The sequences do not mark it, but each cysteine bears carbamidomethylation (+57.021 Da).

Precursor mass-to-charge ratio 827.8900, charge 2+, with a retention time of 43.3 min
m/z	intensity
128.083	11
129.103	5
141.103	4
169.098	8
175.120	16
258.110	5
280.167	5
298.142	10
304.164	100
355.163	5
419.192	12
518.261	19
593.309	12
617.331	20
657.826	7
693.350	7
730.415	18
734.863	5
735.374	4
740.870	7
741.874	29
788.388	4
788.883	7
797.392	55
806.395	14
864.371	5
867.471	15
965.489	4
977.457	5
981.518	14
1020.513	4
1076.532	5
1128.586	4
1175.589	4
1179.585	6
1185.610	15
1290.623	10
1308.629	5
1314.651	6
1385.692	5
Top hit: (+43.01)-EPAEGFNHLVVDER
How sure: 90%
Other possibilities: none
Mods: carbamylation on the N-terminus
Chemical formula: C71H107N21O25
Precursor error: -5.6 ppm
Source protein: Plexin-A4 (PLXNA4, Q9HCM2)
Organism: Homo sapiens
Stretches of unproven order: none
Peaks accounted for: y1 = 175.12, y2 = 304.16, y3 = 419.19, y4 = 518.26, y5 = 617.33, y6 = 730.42, y7 = 867.47, y8 = 981.52, y9 = 1128.59, y10 = 1185.61, y10++ = 593.31, y11 = 1314.65, y11++ = 657.83, y12 = 1385.69, y12++ = 693.35, y13++ = 741.87, int(PA-CO) = 141.10, int(PA) = 169.10, int(AEG) = 258.11, int(PAE) = 298.14, int(PAEG) = 355.16

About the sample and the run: The sample was sourced from Homo sapiens. Method used for fragmentation: HCD.